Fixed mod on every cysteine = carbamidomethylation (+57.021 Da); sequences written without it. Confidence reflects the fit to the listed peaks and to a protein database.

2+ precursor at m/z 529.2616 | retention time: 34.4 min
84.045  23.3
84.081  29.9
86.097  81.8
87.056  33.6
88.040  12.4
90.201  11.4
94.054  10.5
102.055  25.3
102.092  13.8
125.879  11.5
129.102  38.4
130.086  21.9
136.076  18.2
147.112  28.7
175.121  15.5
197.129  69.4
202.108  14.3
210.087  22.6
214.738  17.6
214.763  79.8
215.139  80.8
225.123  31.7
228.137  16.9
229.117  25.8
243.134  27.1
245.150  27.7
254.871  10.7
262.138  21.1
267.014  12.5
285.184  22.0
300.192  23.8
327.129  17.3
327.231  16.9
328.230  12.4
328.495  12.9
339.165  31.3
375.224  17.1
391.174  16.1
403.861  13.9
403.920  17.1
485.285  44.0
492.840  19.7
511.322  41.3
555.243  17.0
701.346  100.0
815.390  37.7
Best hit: ELNPNDIDK
Estimated probability: 0.98
Other possibilities: none close
Modified residues: none
Formula: C44H72N12O18
Share of listed intensity explained: 52%
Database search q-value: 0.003
Source protein: DNA replication licensing factor MCM4 (MCM4, P30665)
Position in protein: 316-324
Protein's organism: Saccharomyces cerevisiae
Assigned peaks:
147.112  y1
262.138  y2
375.224  y3
701.346  y6
815.390  y7
243.134  b2
129.102  y1-H2O
130.086  y1-NH3
225.123  b2-H2O
339.165  b3-H2O
102.055  a1
215.139  a2
327.129  int PND
555.243  int PNDID
84.045  immonium E-H2O
84.081  immonium K-NH3
86.097  immonium L/I
87.056  immonium N
88.040  immonium D

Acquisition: The sample originates from Saccharomyces cerevisiae. TAP pull-down on IgG magnetic beads with benzonase, SDS-PAGE, Exo1-TAP band excised, in-gel trypsin/LysC digestion; nanoLC C18 91 min gradient, Q Exactive HF-X, top20 HCD DDA. The sample: strain: VBD2070; material: meiotic cells; genotype: ndt80 deletion, Exo1-TAP, inducible CDC5; treatment: CDC5 induction; time: 8 h 15 min in meiosis (1 h 15 min after CDC5 induction); medium: sporulation medium; extract: Exo1-TAP pull-down, excised gel band. Proteins were digested with trypsin. How were the spectra acquired? On Q Exactive HF-X, using HCD.